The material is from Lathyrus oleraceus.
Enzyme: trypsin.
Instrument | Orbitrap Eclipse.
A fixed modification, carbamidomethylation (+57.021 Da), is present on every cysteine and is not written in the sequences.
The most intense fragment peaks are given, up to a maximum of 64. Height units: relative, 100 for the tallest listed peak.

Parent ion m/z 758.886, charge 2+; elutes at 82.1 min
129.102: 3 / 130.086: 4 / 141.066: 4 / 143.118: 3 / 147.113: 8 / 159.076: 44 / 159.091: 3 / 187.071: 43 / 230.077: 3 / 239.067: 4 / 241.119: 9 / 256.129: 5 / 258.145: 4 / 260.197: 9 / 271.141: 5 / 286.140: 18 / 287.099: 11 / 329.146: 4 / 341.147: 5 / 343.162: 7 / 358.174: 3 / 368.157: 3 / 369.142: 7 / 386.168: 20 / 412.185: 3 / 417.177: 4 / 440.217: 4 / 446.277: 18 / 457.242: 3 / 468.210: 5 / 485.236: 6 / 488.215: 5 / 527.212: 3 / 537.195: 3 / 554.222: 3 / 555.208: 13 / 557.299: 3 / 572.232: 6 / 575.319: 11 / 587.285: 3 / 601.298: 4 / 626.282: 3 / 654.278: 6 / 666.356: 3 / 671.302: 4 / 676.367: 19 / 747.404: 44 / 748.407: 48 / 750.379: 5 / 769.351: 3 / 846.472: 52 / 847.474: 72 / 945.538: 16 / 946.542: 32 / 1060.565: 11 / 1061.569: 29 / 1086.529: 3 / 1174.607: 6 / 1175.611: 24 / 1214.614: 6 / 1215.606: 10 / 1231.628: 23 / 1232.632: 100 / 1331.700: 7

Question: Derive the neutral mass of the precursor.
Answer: 1515.757 Da, from (m/z − 1.00728) × 2.

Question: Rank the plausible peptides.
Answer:
1. DAVGNDVVATEWLK (99%)

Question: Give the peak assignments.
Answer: y1-H2O+ = 129.102; y1-NH3+ = 130.086; y1+ = 147.113; a2+ = 159.076; W immonium = 159.091; b2+ = 187.071; internal-ND = 230.077; a3+ = 258.145; y2+ = 260.197; internal-VGN = 271.141; b3+ = 286.140; internal-GND = 287.099; internal-NDV = 329.146; b4+ = 343.162; internal-VGND = 386.168; internal-TEW = 417.177; y3+ = 446.277; internal-ATEW = 488.215; b6-H2O+ = 554.222; b6-NH3+ = 555.208; b6+ = 572.232; y4+ = 575.319; b7-NH3+ = 654.278; b7+ = 671.302; y5+ = 676.367; y6+ = 747.404; parent-NH3++ = 750.379; y7+ = 846.472; y8+ = 945.538; y9+ = 1060.565; y10+ = 1174.607; y11-NH3+ = 1214.614; y11+ = 1231.628

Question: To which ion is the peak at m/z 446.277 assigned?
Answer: m/z 446.277: y3+, the last 3 residues (WLK), charge 1+.